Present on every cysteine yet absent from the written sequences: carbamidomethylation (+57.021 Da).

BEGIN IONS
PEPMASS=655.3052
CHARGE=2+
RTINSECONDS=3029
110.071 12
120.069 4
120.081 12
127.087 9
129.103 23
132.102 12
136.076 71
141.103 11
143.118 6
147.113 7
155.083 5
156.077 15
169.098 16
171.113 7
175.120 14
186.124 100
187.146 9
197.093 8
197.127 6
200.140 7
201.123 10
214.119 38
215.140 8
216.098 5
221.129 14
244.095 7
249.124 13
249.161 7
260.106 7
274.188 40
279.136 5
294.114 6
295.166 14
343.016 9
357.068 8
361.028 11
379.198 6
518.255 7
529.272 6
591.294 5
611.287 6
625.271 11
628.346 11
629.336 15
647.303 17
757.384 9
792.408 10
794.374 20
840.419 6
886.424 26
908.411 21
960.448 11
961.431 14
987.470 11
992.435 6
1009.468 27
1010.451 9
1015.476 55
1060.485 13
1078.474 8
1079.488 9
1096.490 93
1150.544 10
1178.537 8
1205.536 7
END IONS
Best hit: NVSTNFEEDVR
Conf.: very strong
Mods: none
Molecular formula: C54H84N16O22
Calculated mass: 1308.5946 Da
Share of listed intensity explained: 42%
Bond coverage: 8 of 10
Protein: Si:dkey-30j10.5 (si:dkey-30j10.5, E9QED5)
Location: 209-219
Measured neutral mass: 1308.596 Da
Termini: one end was not made by the enzyme
Residues the ladder does not order: N1-V2, E8-D9
Ion assignments:
175.120 y1
274.188 y2
518.255 y4
647.303 y5
794.374 y6
908.411 y7
1009.468 y8
1096.490 y9
214.119 b2
992.435 y8-NH3
1078.474 y9-H2O
1178.537 y10-NH3
197.093 b2-NH3
186.124 a2
216.098 internal TN
120.081 F immonium

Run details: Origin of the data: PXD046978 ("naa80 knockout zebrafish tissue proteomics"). Organism: Danio rerio. Conditions of this sample: material: gut; genotype: wild type. Cleaved with trypsin. MS/MS on Orbitrap Exploris 480, fragmentation by HCD.